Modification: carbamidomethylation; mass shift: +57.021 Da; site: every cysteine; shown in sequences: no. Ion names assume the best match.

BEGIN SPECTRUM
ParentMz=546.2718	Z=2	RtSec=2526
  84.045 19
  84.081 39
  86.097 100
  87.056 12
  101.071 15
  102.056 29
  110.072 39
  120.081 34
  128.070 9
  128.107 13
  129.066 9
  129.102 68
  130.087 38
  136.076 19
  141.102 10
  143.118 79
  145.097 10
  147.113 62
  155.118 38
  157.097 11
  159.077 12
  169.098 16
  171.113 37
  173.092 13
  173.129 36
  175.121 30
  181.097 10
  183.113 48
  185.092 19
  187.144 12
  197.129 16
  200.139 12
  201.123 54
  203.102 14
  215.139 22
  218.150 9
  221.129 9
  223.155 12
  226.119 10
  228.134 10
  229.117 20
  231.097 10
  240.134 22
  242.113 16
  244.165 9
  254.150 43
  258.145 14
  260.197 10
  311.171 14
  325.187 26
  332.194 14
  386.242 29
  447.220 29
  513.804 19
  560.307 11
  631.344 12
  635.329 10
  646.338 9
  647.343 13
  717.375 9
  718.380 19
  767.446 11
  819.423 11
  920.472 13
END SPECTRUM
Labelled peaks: {"147.113": "y1 +K", "332.194": "y3 +GQ", "447.220": "y4 +N(deam)", "560.307": "y5 +I", "631.344": "y6 +A", "201.123": "b2 +VT", "129.102": "y1-H2O", "130.087": "y1-NH3", "258.145": "y2-NH3", "183.113": "b2-H2O", "173.129": "a2", "84.045": "Imm-E-H2O", "84.081": "Imm-K-NH3", "86.097": "Imm-L/I", "101.071": "Imm-Q", "102.056": "Imm-E"}
Ranking:
* VTEMAIN(deam)GQK (prob. 0.90)
Mods: deamidation on N7
Calculated monoisotopic mass: 1090.5329 Da
Precursor mass error: -3.5 ppm
Explained intensity: 41%
Cleavages seen: 6 of 9
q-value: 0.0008
Protein match: Serine palmitoyltransferase 1 (sptl-1, P91079)
Protein positions: 354-363
Species: Caenorhabditis elegans
Measured neutral mass: 1090.529 Da
Residues whose order the peaks leave open: V1-T2, E3-M4, G8-Q9

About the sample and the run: The study's record names Caenorhabditis elegans and Homo sapiens. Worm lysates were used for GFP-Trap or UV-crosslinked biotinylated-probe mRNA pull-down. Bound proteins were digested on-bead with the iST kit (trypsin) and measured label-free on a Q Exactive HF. The digest was prepared with trypsin. MS instrument: Q Exactive HF | fragmentation: HCD.